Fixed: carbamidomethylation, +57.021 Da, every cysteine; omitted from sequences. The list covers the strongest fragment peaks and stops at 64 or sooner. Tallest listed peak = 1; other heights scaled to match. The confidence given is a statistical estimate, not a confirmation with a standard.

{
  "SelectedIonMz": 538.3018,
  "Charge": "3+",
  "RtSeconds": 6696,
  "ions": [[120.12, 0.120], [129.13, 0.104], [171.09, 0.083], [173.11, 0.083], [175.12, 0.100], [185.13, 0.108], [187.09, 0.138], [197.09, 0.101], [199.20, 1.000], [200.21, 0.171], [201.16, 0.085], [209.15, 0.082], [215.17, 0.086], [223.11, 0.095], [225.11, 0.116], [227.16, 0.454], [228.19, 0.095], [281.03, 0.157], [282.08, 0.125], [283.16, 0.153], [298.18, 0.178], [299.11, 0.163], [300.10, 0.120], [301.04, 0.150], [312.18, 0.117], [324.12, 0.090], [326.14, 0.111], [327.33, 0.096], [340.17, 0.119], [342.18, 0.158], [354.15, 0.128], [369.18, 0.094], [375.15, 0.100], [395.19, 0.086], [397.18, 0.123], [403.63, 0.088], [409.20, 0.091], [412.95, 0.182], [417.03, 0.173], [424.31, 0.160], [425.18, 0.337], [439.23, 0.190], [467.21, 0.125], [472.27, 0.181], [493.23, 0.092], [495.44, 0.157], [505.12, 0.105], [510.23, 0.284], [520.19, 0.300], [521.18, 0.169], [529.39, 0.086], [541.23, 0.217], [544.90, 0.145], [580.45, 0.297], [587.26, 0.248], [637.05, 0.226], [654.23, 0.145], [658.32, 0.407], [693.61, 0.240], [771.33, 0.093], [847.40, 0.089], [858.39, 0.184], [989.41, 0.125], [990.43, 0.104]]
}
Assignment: [Acetyl]-ALDAQLTSLADALLR
Est. probability: 80%
Not ruled out: another sequence or form (prob. 20%)
Neutral mass: 1611.884 Da
Peak assignments: 175.12 = y1; 472.27 = y4; 587.26 = y5; 658.32 = y6; 771.33 = y7; 858.39 = y8; 227.16 = b2; 342.18 = b3; 541.23 = b5; 324.12 = b3-H2O; 199.20 = a2

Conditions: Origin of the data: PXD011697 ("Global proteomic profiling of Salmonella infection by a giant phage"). Sample organism: Salmonella phage SPN3US. The sample was digested using trypsin. The data come from Orbitrap Fusion Lumos. Fragment masses are of low resolution, good to about 0.5 m/z.